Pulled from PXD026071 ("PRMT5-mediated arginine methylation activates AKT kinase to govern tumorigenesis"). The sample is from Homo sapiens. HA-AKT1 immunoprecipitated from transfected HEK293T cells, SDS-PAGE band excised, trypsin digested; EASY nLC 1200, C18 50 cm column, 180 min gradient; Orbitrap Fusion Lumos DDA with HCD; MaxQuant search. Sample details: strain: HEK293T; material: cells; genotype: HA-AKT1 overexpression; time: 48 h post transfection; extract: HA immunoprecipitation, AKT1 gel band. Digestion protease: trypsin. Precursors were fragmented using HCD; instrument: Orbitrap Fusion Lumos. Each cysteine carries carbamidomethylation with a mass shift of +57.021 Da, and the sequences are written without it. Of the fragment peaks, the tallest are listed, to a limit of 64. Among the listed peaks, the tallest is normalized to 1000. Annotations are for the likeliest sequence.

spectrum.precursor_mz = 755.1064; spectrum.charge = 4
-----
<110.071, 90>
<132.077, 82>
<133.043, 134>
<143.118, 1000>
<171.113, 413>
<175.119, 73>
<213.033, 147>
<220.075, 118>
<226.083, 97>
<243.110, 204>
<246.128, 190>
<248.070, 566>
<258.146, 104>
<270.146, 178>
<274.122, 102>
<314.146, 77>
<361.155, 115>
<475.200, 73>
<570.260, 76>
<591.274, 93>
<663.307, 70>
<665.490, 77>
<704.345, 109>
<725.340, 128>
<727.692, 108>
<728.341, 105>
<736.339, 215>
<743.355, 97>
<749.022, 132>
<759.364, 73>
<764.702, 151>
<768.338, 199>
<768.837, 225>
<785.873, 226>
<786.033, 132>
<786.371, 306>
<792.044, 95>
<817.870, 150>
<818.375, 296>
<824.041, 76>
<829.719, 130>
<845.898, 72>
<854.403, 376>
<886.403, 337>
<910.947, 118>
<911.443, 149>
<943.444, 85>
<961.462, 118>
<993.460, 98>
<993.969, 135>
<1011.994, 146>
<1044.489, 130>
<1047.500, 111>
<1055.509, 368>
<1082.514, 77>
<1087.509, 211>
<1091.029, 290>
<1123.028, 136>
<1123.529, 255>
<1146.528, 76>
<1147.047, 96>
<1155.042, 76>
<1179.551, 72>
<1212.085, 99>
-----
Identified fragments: imm H (110.071) | imm C(cam) (133.043) | a2 (143.118) | b2 (171.113) | y1 (175.119) | b3 (258.146) | int NQA (314.146) | int SCL (361.155) | int SCLN (475.200) | y14³⁺ (591.274) | y18³⁺ (725.340) | y12-CH4SO²⁺ (736.339) | y19³⁺ (749.022) | y12²⁺ (768.338) | y12²⁺ 13C (768.837) | y13-CH4SO²⁺ (785.873) | y13-CH4SO²⁺ 13C (786.371) | y13²⁺ (817.870) | y21³⁺ (829.719) | y14-CH4SO²⁺ (854.403) | y14²⁺ (886.403) | y16²⁺ (993.460) | y16²⁺ 13C (993.969) | y18-CH4SO²⁺ (1055.509) | y18²⁺ (1087.509) | y19-CH4SO²⁺ (1091.029) | y19²⁺ (1123.028) | y19²⁺ 13C (1123.529)
Top candidate: AVSCLNQASTTLHVNCSHCKRPM[+15.9949]SSR [90%]
Calculated mass: 3016.3848 Da
Precursor mass error: +3.9 ppm
Backbone bonds with an ion: 10 of 25
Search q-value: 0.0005
Neutral mass: 3016.396 Da
Residues the ladder does not order: A1-V2, C4-L5, N6-Q7, S9-T10, T11-L12, N15-S25